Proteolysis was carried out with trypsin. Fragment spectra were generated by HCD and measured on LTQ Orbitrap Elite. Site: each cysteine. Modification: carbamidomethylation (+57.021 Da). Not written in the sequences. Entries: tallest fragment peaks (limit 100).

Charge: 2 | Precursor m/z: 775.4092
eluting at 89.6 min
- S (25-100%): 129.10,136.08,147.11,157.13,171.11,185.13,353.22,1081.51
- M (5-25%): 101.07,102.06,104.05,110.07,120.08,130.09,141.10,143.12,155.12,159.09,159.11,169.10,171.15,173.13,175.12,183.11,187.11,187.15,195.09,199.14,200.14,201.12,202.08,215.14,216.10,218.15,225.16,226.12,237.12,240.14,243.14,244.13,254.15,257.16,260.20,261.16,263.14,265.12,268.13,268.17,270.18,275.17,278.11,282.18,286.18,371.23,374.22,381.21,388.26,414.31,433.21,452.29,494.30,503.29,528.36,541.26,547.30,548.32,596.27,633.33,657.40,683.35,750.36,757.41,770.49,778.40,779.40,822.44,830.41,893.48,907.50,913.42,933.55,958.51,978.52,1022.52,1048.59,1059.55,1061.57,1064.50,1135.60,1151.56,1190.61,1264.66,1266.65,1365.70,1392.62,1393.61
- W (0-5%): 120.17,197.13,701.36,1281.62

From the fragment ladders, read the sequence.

The precursor at m/z 775.4092, charge 2+, has a neutral mass of 1548.804 Da.

Stepping through the y ions from the C-terminus, beginning from water plus a proton (19.018):
y1 147.11: +128.09 = K
y2 218.15: +71.04 = A
y3 275.17: +57.02 = G
y4 388.26: +113.09 = L/I
y5 503.29: +115.03 = D
y7 779.40: +276.11 = tentatively E + F, order unknown
y8 907.50: +128.10 = K
y9 1022.52: +115.02 = D
y10 1151.56: +129.04 = E
y11 1264.66: +113.10 = L/I
y12 1365.70: +101.04 = T
Interval from the last y ion to the full peptide (MH+): 184.11 = tentatively A + L/I, order unknown

In the b series, reading runs from the N-terminus and begins at a proton (1.007):
b2 185.13: +184.12 = tentatively A + L/I, order unknown
b3 286.18: +101.05 = T

What the steps support is [184.12 Da]TLEDK[276.11 Da]DLGAK; they leave the rest open. I and L are not distinguished.

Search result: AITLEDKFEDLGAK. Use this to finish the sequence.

184.12 Da is AI, whose residues add up to 184.121.
276.11 Da is FE, whose residues add up to 276.111.
The peptide's calculated mass is 1548.804 Da.

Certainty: very likely, 90%
Labelled peaks: 129.10 y1-H2O; 157.13 a2; 185.13 b2; 147.11 y1; 286.18 b3; 120.08 F immonium; 268.17 b3-H2O; 388.26 y4; 130.09 y1-NH3; 371.23 y4-NH3; 683.35 y12++; 201.12 y2-NH3; 1151.56 y10; 1022.52 y9; 779.40 y7; 907.50 y8; 275.17 y3; 1365.70 y12; 218.15 y2; 102.06 E immonium; 200.14 y2-H2O; 1264.66 y11; 503.29 y5; 257.16 y3-H2O